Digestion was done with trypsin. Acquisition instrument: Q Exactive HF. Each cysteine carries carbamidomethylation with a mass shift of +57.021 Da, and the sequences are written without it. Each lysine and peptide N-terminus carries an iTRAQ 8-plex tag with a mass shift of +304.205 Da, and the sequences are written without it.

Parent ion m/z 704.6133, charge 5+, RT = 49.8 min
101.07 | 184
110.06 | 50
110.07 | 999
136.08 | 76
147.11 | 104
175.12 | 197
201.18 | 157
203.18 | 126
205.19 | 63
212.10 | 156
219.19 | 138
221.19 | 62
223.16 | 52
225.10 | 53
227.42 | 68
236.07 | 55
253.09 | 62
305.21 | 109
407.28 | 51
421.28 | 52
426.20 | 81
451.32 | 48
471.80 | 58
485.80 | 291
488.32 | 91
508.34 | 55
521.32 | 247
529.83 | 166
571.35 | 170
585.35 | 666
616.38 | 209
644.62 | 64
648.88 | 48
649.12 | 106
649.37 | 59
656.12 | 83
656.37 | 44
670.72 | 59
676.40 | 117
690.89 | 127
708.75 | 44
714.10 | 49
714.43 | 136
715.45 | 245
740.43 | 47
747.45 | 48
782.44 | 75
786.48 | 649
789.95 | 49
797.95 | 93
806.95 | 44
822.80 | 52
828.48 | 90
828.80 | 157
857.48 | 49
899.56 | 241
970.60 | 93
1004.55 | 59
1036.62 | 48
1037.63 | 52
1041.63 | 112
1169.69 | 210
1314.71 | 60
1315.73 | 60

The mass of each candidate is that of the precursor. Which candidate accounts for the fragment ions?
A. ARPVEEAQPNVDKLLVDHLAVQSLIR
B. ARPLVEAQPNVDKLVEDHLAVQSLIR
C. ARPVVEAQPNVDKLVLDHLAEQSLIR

B, namely ARPLVEAQPNVDKLVEDHLAVQSLIR. The counts of b and y ions that match are 8 for A, 20 for B and 4 for C.

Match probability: 99%
Fragment ions: 110.07 imm H, 585.35 b8 2+, 786.48 y7, 485.80 b6 2+, 521.32 b7 2+, 715.45 y6, 899.56 y8, 1169.69 b8, 616.38 y5, 175.12 y1, 101.07 imm Q, 828.80 b17 3+ isotope, 212.10 internal PN, 690.89 b10 2+, 676.40 b13 3+, 1041.63 b7, 970.60 b6, 797.95 b12 2+, 488.32 y4, 828.48 b17 3+, 426.20 internal EAQP, 253.09 internal DH, 225.10 internal DH-CO, 1037.63 y9 isotope, 421.28 b5 2+, 714.10 b14 3+, 1036.62 y9, 740.43 b11 2+